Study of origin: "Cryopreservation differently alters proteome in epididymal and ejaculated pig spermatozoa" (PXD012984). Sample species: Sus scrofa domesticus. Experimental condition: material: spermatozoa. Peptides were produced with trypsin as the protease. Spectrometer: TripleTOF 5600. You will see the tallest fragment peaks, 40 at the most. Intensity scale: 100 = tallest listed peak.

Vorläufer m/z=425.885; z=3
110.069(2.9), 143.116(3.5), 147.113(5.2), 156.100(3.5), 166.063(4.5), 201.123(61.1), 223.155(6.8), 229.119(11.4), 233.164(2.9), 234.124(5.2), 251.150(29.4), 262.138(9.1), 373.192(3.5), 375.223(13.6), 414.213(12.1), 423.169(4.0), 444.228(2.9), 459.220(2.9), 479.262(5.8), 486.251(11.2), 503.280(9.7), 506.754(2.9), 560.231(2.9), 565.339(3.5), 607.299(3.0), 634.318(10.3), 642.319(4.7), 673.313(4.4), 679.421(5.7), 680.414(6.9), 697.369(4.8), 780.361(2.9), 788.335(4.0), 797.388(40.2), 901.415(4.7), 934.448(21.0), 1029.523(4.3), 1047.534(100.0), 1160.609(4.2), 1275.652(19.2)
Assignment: DILHYMQIDK
P(correct): 99%
PTMs: none
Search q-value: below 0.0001
Observed mass: 1274.633 Da
Residues the ladder does not order: none
Labelled peaks:
110.069(2.9) "imm(H)", 143.116(3.5) "unknown", 147.113(5.2) "y1", 156.100(3.5) "unknown", 166.063(4.5) "unknown", 201.123(61.1) "a2", 223.155(6.8) "LH-CO internal", 229.119(11.4) "b2", 233.164(2.9) "unknown", 234.124(5.2) "unknown", 251.150(29.4) "LH internal", 262.138(9.1) "y2", 373.192(3.5) "MQI internal", 375.223(13.6) "y3", 414.213(12.1) "LHY internal", 423.169(4.0) "YMQ internal", 444.228(2.9) "unknown", 459.220(2.9) "y7-NH3(2+)", 479.262(5.8) "b4", 486.251(11.2) "y4-NH3", 503.280(9.7) "y4", 506.754(2.9) "unknown", 560.231(2.9) "HYMQ internal", 565.339(3.5) "unknown", 607.299(3.0) "unknown", 634.318(10.3) "y5", 642.319(4.7) "b5", 673.313(4.4) "unknown", 679.421(5.7) "unknown", 680.414(6.9) "unknown", 697.369(4.8) "unknown", 780.361(2.9) "y6-NH3", 788.335(4.0) "unknown", 797.388(40.2) "y6", 901.415(4.7) "b7", 934.448(21.0) "y7", 1029.523(4.3) "y8-H2O", 1047.534(100.0) "y8", 1160.609(4.2) "y9", 1275.652(19.2) "unknown"